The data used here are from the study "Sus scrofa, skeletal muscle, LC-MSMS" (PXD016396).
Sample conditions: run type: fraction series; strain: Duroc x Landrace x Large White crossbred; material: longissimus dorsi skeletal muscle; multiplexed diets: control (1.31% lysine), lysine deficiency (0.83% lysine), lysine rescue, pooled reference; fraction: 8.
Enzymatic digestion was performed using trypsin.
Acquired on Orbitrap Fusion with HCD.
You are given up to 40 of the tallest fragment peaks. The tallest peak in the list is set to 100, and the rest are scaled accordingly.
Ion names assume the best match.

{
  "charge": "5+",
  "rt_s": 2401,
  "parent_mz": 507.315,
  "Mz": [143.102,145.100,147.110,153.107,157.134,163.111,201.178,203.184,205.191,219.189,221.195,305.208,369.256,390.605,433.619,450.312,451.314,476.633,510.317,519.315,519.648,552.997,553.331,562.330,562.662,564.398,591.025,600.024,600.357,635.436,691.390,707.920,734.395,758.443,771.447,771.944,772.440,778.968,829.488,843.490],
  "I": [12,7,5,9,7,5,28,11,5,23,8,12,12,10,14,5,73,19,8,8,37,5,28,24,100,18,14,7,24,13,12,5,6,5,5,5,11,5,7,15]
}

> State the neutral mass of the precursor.
Take the m/z, subtract 1.00728, multiply what remains by 5, and you get 2531.539 Da.

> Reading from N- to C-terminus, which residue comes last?
Lysine, K.

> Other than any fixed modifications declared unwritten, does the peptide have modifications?
Yes, it bears an iTRAQ 8-plex tag on the N-terminus, an iTRAQ 8-plex tag on K1, an iTRAQ 8-plex tag on K2 and an iTRAQ 8-plex tag on K11.

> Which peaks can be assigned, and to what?
mz,ion
305.208,tag ion
369.256,b1²⁺
390.605,b2³⁺
433.619,b3³⁺
451.314,y1
476.633,b4³⁺
519.648,b5³⁺
562.662,b6³⁺
564.398,y2
600.357,b7³⁺
635.436,y3
691.390,int. K(+304.21)EE
778.968,b5²⁺
843.490,b6²⁺

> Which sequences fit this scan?
(+304.21)-K(+304.21)K(+304.21)EEEELVALK(+304.21)
Reliability: 0.99